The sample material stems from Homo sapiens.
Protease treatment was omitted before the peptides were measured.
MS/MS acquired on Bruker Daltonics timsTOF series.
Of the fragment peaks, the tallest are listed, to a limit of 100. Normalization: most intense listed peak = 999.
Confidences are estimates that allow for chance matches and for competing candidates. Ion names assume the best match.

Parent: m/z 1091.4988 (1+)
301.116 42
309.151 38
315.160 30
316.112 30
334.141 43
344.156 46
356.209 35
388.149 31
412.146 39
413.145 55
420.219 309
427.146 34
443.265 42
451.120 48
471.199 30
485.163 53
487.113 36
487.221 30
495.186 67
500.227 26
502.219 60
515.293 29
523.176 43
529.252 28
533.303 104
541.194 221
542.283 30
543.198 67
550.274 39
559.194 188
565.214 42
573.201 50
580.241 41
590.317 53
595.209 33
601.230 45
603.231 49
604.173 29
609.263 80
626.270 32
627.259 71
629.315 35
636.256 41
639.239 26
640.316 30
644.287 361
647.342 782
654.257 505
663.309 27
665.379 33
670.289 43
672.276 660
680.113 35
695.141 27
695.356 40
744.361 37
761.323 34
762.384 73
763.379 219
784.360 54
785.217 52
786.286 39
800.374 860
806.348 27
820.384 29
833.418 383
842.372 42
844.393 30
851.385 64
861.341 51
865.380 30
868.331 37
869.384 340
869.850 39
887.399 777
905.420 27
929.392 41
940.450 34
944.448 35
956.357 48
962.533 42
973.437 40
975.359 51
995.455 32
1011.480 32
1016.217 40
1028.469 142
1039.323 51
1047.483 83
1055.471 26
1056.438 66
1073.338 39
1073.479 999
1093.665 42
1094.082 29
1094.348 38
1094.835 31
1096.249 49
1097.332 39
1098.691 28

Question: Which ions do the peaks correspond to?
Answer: y3 +KSW = 420.219; y4 +L = 533.303; y5 +G = 590.317; y6 +G = 647.342; y7 +D = 762.384; y8 +A = 833.418; b6 = 559.194; b7 +L = 672.276; b8 +K = 800.374; b9 +S = 887.399; y4-H2O = 515.293; y7-H2O = 744.361; y9-H2O = 944.448; b6-H2O = 541.194; b7-H2O = 654.257; b9-H2O = 869.384; a7 = 644.287; p-H2O = 1073.479; internal ADGG = 301.116; internal EAD = 316.112

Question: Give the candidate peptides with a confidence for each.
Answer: {"EEADGGLKSW": 0.99}

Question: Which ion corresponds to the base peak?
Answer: The identity of the m/z 1073.479 peak is p-H2O: the whole peptide after loss of water.

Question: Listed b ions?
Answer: b6, b7, b8 and b9.